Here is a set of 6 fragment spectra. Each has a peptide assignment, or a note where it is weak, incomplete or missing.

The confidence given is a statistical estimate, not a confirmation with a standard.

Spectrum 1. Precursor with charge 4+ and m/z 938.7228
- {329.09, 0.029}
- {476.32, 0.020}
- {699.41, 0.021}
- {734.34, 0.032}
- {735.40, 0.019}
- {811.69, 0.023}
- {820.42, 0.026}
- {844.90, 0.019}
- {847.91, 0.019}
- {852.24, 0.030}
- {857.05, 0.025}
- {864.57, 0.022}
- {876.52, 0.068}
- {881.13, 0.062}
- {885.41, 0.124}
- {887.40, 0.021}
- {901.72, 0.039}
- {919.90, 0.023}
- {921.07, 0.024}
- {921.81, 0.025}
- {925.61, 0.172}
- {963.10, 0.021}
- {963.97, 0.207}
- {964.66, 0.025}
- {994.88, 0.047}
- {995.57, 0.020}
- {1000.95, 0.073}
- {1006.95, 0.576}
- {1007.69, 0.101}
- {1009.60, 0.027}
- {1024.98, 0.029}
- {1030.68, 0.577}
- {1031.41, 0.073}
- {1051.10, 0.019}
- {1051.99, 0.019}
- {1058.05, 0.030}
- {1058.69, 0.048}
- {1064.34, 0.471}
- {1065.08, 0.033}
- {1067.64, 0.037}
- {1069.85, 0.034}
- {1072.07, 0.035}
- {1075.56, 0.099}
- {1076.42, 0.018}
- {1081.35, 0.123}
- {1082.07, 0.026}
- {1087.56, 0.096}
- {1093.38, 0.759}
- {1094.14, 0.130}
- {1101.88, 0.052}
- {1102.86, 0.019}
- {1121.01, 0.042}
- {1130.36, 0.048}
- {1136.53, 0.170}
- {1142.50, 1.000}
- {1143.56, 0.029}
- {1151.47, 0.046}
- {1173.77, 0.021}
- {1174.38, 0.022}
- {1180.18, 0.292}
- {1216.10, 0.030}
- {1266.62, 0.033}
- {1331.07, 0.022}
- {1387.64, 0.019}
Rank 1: SQIFSTAEDNQTEVTISVVQGERQLAADNKM[+15.9949]LGR
Match confidence: 99%
Mass error: +3.7 ppm | Backbone bonds with an ion: 10 of 33 | Species: Mesomycoplasma hyopneumoniae
Annotation: y6 = 734.34 | y20++ = 1101.88 | y25+++ = 925.61 | y26+++ = 963.97 | y27+++ = 1006.95 | y28+++ = 1030.68 | y29+++ = 1064.34 | b3 = 329.09 | b4 = 476.32 | b8 = 864.57 | b10 = 1093.38 | b10-H2O = 1075.56 | y10-NH3 or b30+++ = 1087.56 | b31+++ or y31-NH3+++ = 1136.53 | b10-H2O 13C = 1076.42

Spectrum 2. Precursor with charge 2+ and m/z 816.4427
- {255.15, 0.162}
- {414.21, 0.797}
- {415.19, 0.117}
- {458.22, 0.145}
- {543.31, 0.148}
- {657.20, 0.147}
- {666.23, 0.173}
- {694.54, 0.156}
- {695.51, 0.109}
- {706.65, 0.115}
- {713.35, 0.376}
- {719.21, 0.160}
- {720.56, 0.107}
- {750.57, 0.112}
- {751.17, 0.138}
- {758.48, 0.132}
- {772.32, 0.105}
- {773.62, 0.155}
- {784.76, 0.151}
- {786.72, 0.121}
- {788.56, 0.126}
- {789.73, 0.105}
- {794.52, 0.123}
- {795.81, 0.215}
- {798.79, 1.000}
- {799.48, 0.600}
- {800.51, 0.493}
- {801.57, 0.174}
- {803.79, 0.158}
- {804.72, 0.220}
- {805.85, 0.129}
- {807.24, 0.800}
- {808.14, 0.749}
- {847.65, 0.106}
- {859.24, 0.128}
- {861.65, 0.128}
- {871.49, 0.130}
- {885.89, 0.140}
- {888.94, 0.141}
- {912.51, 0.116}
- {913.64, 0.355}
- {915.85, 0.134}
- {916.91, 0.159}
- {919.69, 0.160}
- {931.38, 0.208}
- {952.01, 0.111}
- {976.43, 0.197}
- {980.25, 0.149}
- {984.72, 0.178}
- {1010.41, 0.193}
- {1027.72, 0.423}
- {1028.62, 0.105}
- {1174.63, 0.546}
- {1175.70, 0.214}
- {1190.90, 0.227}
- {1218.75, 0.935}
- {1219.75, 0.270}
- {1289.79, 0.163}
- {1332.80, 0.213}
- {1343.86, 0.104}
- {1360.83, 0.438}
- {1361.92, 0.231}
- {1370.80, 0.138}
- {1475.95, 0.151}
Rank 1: MLGRFNLSGIEAAPR
Match confidence: 99%
Mass error: +5.8 ppm | Backbone bonds with an ion: 13 of 14 | Species: Mesomycoplasma hyopneumoniae
Annotation: y4 = 414.21 | y5 = 543.31 | y7 = 713.35 | y8 = 800.51 | y9 = 913.64 | y10 = 1027.72 | y11 = 1174.63 | y12++ = 666.23 | y13++ = 694.54 | y14++ = 751.17 | b4 = 458.22 | b6 = 719.21 | b8 = 919.69 | b9 = 976.43 | b11 = 1218.75 | b12 = 1289.79 | b13 = 1360.83 | y2-NH3 = 255.15 | y13-NH3 = 1370.80 | b13-NH3 = 1343.86 | precursor-H2O++ = 807.24 | y4 13C = 415.19 | y8 13C = 801.57 | y10 13C = 1028.62 | y11 13C = 1175.70 | b11 13C = 1219.75 | b13 13C = 1361.92

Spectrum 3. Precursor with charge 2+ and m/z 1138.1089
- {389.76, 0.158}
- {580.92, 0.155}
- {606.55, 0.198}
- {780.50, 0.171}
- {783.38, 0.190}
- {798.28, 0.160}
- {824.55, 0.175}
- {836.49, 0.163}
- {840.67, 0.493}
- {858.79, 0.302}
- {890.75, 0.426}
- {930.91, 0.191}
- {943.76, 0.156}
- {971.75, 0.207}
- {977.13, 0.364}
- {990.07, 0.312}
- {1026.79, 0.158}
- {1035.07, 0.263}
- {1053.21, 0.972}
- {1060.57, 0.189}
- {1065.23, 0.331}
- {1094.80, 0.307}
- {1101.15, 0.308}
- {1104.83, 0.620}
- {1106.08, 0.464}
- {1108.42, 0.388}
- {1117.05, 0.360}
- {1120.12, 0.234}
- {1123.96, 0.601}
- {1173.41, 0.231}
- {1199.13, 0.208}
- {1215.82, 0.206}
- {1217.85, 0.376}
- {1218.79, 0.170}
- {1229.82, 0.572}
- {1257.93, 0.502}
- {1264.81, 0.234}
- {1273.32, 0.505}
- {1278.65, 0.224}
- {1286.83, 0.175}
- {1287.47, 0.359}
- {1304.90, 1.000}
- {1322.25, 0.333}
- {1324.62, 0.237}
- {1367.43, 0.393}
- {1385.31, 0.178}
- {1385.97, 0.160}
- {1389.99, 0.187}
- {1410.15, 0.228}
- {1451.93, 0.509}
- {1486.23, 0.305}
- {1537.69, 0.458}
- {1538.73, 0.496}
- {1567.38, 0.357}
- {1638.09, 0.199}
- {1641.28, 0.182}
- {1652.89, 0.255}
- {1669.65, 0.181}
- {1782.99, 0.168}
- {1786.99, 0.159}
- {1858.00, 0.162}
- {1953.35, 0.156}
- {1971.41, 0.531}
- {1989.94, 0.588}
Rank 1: GLPQIEVSFSIDVNGITTVSAK
Match confidence: 99%
Mass error: -3.3 ppm | Backbone bonds with an ion: 11 of 21 | Species: Mesomycoplasma hyopneumoniae
Annotation: y6 = 606.55 | y9 = 890.75 | y11 = 1104.83 | y12 = 1217.85 | y13 = 1304.90 | y14 = 1451.93 | y15 = 1538.73 | y16 = 1638.09 | y20++ = 1053.21 | b8 = 824.55 | b9 = 971.75 | b12 = 1286.83 | b13 = 1385.97 | b19 = 1971.41 | b16-NH3 = 1652.89 | b19-H2O = 1953.35 | a9 = 943.76 | y12 13C = 1218.79

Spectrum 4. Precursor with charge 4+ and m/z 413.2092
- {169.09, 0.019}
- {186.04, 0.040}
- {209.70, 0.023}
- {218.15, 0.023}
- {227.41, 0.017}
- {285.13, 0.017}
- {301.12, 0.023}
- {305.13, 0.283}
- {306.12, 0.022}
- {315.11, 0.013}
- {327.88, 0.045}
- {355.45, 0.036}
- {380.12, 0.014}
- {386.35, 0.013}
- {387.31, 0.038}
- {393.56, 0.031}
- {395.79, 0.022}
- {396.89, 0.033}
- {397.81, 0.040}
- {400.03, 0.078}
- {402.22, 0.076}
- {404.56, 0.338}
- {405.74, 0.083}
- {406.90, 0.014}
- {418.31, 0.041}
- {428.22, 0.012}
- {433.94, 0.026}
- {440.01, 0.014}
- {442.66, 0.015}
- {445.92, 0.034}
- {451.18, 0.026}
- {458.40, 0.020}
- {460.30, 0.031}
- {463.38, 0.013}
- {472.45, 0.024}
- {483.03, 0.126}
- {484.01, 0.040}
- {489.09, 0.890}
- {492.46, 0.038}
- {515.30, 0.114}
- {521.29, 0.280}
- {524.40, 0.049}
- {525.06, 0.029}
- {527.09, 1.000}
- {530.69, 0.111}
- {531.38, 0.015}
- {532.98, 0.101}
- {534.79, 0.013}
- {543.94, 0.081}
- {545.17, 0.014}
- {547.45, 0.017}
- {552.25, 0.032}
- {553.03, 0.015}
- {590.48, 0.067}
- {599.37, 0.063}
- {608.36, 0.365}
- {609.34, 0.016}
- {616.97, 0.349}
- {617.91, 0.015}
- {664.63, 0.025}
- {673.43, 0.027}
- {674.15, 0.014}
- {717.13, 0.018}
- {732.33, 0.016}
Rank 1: ANERDYKPEEISAK
Match confidence: 99%
Mass error: +1.2 ppm | Backbone bonds with an ion: 10 of 13 | Species: Mesomycoplasma hyopneumoniae
Annotation: y2 = 218.15 | y3 = 305.13 | y4 = 418.31 | y7++ = 387.31 | y8++ = 451.18 | y9++ = 532.98 | y10++ = 590.48 | y12+++ = 489.09 | y13+++ = 527.09 | b2 = 186.04 | b9++ = 552.25 | b10++ = 616.97 | b11++ = 673.43 | y12-H2O+++ = 483.03 | y13-H2O+++ or y13-NH3+++ = 521.29

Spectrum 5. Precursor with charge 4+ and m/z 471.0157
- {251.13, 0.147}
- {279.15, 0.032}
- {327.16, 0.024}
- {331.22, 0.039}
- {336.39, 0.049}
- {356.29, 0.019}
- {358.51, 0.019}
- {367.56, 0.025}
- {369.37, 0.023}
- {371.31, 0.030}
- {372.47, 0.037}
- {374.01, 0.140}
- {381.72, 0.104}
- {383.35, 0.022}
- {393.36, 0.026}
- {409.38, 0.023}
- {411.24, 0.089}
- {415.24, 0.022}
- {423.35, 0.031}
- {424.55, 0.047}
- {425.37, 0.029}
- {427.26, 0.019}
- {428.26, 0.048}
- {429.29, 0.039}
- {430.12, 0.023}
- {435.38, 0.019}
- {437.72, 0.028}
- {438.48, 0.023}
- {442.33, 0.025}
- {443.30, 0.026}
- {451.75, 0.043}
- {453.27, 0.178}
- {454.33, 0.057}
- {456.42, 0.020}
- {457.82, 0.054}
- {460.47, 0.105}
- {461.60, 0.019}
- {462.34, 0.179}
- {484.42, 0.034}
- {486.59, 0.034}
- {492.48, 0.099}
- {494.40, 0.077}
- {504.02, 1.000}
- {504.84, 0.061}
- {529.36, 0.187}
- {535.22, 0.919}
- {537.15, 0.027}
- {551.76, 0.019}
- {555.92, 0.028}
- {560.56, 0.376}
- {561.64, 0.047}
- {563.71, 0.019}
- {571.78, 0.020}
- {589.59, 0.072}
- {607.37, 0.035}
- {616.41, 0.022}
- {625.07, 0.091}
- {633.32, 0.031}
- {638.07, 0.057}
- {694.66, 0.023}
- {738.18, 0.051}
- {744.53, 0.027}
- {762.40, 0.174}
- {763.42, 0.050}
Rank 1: DYKPEEISAKILAYLK
Match confidence: 99%
Mass error: +2.2 ppm | Backbone bonds with an ion: 9 of 15 | Species: Mesomycoplasma hyopneumoniae
Annotation: y3 = 423.35 | y4 = 494.40 | y5 = 607.37 | y8++ = 460.47 | y9++ = 504.02 | y10++ = 560.56 | y10+++ = 374.01 | y11++ = 625.07 | y13+++ = 492.48 | y14+++ = 535.22 | b2 = 279.15 | b5 = 633.32 | b6 = 762.40 | b6++ = 381.72 | a2 = 251.13 | b6 13C = 763.42

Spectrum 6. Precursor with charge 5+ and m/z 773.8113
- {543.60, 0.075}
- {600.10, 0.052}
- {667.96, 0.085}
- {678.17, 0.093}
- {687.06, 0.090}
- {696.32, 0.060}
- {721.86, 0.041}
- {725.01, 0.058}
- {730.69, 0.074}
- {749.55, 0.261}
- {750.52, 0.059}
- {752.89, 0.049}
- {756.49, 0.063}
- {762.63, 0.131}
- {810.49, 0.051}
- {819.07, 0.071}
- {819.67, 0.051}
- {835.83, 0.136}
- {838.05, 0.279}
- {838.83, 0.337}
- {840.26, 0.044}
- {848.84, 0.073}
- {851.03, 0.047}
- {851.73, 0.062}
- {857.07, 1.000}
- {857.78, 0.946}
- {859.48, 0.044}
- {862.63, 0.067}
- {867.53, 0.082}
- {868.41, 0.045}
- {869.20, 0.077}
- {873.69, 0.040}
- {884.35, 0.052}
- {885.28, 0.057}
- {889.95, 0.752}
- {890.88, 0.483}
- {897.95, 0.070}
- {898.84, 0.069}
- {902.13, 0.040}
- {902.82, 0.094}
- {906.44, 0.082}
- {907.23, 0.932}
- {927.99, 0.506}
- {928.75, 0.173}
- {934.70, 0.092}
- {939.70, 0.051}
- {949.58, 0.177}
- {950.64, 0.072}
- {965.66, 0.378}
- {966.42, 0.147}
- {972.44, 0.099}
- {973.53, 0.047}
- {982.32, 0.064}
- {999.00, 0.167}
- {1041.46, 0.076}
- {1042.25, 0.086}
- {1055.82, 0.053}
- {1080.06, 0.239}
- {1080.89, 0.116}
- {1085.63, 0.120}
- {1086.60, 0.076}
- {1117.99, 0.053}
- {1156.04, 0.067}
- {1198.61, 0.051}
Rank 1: IEASDLDEVLLVGGSTRM[+15.9949]PAVQSMIEHTLNKKPNR
Match confidence: 75%
Also possible: IEASDLDEVLLVGGSTRMPAVQSM[+15.9949]IEHTLNKKPNR (confidence 25%)
The doubt is over which residue is modified.
Species: Mesomycoplasma hyopneumoniae
Annotation (first sequence): y6 = 756.49 | y22+++ = 838.05 | y23+++ = 857.07 | y24+++ = 889.95 | y25+++ = 927.99 | b9 = 972.44 | b11 = 1198.61 | b10 or b21++ = 1085.63 | b9 13C = 973.53

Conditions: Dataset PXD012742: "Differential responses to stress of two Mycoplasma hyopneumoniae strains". Organisms in this study: Mesomycoplasma hyopneumoniae J and Mesomycoplasma hyopneumoniae 7448. Sample conditions: strain: 7448; treatment: control (no stress). Digest: trypsin. The instrument in this experiment was LTQ Orbitrap Elite; ions were fragmented by CID. Expect fragment mass errors of up to 0.5 m/z.